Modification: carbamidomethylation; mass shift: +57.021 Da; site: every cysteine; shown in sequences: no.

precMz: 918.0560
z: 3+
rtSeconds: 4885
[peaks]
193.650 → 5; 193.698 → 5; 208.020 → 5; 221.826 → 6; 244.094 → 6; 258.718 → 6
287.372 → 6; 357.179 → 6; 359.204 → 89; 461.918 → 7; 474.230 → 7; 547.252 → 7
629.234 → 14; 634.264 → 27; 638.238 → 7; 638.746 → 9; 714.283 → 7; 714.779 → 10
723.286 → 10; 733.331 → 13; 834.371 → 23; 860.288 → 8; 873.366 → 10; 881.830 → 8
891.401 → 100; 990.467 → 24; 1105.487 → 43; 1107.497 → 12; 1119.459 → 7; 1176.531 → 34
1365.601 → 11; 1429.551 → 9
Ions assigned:
244.094: b2
357.179: b3
359.204: y3
474.230: y4
629.234: b11-H2O 2+
634.264: y5
638.238: b11 2+
714.283: b13-H2O 2+
714.779: b13-NH3 2+
723.286: b13 2+
733.331: y6
834.371: y7
881.830: b16 2+
891.401: y8
990.467: y9
1105.487: y10
1176.531: y11
Best candidate: QDLCGSHTCDTLGMADVGTVCDPSR (0.99)
Mods: only the fixed ones
Elemental formula: C107H174N34O43S4
Mass error: +3.8 ppm
Bonds covered: 13 of 24
Taxon: Mus musculus
Order not fixed by the main ion series: Q1-D2, C4-T11, L12-G13, P23-R25

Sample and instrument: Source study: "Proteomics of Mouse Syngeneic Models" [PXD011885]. Sample: Mus musculus. Sample conditions: strain: RENCA; tumor type: renal cancer; extract: membrane-enriched fraction. Digestion of the proteins employed trypsin. Fragmentation by HCD; spectra measured on Q Exactive.